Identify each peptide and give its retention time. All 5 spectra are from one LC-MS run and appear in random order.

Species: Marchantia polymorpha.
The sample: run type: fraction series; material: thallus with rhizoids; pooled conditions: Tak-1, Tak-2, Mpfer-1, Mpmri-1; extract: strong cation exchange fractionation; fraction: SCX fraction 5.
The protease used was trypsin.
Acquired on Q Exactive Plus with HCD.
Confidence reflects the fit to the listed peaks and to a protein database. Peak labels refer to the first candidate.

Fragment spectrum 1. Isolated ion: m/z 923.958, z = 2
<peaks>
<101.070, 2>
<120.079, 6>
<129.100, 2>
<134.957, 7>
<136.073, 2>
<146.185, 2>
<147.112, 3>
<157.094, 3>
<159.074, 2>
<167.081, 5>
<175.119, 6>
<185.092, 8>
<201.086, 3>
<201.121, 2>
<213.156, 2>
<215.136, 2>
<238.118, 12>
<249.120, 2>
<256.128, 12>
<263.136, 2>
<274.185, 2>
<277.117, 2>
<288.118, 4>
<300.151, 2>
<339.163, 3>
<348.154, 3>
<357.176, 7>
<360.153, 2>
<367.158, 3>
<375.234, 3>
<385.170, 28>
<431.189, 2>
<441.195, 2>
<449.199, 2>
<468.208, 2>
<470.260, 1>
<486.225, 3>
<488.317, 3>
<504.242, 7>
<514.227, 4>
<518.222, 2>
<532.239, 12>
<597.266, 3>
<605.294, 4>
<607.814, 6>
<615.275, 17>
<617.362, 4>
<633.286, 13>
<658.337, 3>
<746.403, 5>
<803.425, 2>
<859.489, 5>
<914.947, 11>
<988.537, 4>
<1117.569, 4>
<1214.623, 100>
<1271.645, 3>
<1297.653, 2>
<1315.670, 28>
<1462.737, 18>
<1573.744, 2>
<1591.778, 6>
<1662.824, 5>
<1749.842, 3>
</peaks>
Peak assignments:
- 175.119: y1
- 274.185: y2
- 375.234: y3
- 488.317: y4
- 617.362: y5
- 746.403: y6
- 859.489: y7
- 988.537: y8
- 1117.569: y9
- 1214.623: y10
- 607.814: y10^2
- 1315.670: y11
- 658.337: y11^2
- 1462.737: y12
- 1591.778: y13
- 1662.824: y14
- 1749.842: y15
- 185.092: b2
- 256.128: b3
- 385.170: b4
- 532.239: b5
- 633.286: b6
- 1297.653: y11-H2O
- 167.081: b2-H2O
- 238.118: b3-H2O
- 367.158: b4-H2O
- 514.227: b5-H2O
- 615.275: b6-H2O
- 157.094: a2
- 357.176: a4
- 504.242: a5
- 605.294: a6
- 914.947: precursor-H2O^2
- 201.086: int. AE
- 277.117: int. EF
- 288.118: int. SAE
- 348.154: int. AEF
- 449.199: int. AEFT
- 120.079: imm F
Best candidate: PSAEFTPEEIEELTVR, firm
RT: 86.4 min

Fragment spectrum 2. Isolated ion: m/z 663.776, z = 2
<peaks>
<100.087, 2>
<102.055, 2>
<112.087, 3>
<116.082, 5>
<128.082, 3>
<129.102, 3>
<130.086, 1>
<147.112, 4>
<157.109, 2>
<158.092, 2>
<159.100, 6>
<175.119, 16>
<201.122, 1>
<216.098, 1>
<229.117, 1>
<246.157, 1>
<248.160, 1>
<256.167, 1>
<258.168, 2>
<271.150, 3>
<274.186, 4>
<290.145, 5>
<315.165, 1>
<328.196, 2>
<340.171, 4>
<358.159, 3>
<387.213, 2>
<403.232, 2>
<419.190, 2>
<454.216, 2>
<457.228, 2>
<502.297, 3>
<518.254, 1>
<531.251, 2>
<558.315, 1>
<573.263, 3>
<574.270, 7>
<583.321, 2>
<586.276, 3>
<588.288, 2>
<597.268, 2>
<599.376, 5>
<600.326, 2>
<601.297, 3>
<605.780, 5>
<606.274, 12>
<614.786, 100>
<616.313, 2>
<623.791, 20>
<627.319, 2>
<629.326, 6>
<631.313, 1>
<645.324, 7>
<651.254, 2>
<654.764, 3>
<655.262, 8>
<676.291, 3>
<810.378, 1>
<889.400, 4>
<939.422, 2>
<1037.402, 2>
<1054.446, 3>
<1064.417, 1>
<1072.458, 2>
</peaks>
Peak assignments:
- 175.119: y1
- 290.145: y2
- 419.190: y3
- 676.291: y6
- 889.400: y8
- 271.150: b2
- 651.254: b5
- 1037.402: b9
- 157.109: y1-H2O
- 158.092: y1-NH3
- 1072.458: y10-H3PO4
- 340.171: b3-H3PO4
- 454.216: b4-H3PO4
- 810.378: b8-H3PO4
- 939.422: b9-H3PO4
- 1054.446: b10-H3PO4
- 614.786: precursor-H3PO4^2
- 654.764: precursor-H2O^2
- 655.262: precursor-NH3^2
- 102.055: imm E
- 112.087: imm R-NH3
Best candidate: RNS(+79.97)NVGAEEDR, firm
RT: 9.0 min

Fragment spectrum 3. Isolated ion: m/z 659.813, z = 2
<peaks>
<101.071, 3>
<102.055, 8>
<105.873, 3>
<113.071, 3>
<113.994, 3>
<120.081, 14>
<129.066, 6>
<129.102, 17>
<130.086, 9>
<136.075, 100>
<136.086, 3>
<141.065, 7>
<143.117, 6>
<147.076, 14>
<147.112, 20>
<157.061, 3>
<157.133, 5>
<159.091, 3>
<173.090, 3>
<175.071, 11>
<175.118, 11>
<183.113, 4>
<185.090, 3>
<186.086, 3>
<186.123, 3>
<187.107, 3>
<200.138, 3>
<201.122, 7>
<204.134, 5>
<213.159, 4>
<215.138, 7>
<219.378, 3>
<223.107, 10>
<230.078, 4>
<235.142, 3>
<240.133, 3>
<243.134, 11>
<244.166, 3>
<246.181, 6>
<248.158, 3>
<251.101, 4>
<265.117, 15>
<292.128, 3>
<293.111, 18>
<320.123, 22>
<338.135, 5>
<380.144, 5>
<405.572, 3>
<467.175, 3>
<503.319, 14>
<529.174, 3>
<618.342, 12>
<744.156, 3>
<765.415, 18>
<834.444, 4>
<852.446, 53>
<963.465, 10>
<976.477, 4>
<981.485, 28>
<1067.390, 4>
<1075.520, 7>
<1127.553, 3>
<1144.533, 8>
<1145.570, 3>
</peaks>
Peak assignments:
- 147.112: y1
- 246.181: y2
- 503.319: y5
- 618.342: y6
- 765.415: y7
- 852.446: y8
- 981.485: y9
- 1144.533: y10
- 175.071: b2
- 338.135: b3
- 467.175: b4
- 129.102: y1-H2O
- 130.086: y1-NH3
- 834.444: y8-H2O
- 963.465: y9-H2O
- 157.061: b2-H2O
- 320.123: b3-H2O
- 147.076: a2
- 183.113: int. SL-H2O
- 201.122: int. SL
- 213.159: int. LV
- 223.107: int. SY-CO
- 251.101: int. SY
- 265.117: int. YE-CO
- 293.111: int. YE
- 380.144: int. SYE
- 102.055: imm E
- 120.081: imm F
- 136.075: imm Y
Best candidate: SSYESFN(+0.98)GSLVK, firm
RT: 63.7 min

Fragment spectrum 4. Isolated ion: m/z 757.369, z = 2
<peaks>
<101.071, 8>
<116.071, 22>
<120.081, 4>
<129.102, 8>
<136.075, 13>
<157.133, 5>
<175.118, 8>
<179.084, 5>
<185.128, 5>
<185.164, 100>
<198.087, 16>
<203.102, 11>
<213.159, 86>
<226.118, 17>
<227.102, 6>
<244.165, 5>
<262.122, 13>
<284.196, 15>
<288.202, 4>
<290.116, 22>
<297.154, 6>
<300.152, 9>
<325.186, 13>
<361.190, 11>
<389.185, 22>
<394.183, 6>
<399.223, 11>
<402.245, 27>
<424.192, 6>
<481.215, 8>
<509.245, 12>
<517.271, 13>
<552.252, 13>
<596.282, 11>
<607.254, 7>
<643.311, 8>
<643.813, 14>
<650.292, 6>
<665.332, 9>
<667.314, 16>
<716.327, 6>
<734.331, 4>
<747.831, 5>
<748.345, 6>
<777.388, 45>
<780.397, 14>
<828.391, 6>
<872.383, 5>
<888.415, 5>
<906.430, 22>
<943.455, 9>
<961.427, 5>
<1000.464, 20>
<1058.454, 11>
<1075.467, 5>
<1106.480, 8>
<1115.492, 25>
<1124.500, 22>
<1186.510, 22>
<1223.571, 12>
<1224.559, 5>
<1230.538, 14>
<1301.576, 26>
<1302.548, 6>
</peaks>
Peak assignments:
- 116.071: y1
- 509.245: y4
- 596.282: y5
- 667.314: y6
- 780.397: y7
- 943.455: y8
- 1115.492: y10
- 1230.538: y11
- 1301.576: y12
- 213.159: b2
- 284.196: b3
- 399.223: b4
- 734.331: b7
- 226.118: y2-H2O
- 227.102: y2-NH3
- 650.292: y6-NH3
- 607.254: y11-NH3^2
- 716.327: b7-H2O
- 185.164: a2
- 157.133: int. LA-CO
- 185.128: int. LA
- 300.152: int. LAD
- 394.183: int. HQQ
- 424.192: int. ASHQ
- 481.215: int. SHQQ
- 101.071: imm Q
- 136.075: imm Y
Best candidate: VLADN(+0.98)GYIASHQQP, good
RT: 52.6 min

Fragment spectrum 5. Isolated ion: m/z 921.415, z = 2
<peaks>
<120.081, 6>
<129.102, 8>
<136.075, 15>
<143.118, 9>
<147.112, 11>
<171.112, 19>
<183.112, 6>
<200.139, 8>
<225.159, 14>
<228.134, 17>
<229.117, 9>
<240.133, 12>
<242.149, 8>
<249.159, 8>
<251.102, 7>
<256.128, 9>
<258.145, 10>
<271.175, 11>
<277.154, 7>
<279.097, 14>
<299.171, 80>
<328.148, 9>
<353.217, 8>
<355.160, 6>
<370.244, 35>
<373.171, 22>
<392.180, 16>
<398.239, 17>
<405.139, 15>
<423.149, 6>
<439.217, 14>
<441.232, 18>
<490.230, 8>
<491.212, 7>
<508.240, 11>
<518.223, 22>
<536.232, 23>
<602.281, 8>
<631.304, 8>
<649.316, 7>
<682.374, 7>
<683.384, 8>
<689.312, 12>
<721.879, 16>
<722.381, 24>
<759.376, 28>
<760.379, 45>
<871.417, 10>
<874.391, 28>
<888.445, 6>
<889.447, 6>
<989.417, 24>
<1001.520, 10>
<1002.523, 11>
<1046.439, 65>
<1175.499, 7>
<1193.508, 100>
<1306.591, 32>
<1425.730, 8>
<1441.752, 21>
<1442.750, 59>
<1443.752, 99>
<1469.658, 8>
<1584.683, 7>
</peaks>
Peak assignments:
- 147.112: y1
- 439.217: y3
- 602.281: y4
- 689.312: y5
- 874.391: y7
- 989.417: y8
- 1046.439: y9
- 1193.508: y10
- 1306.591: y11
- 1469.658: y12
- 1584.683: y13
- 258.145: b3
- 373.171: b4
- 536.232: b5
- 649.316: b6
- 129.102: y1-H2O
- 1175.499: y10-H2O
- 240.133: b3-H2O
- 355.160: b4-H2O
- 518.223: b5-H2O
- 631.304: b6-H2O
- 508.240: a5
- 392.180: int. IDY
- 120.081: imm F
- 136.075: imm Y
Best candidate: GSIDYIFGN(+0.98)GQSYYEK, firm
RT: 81.7 min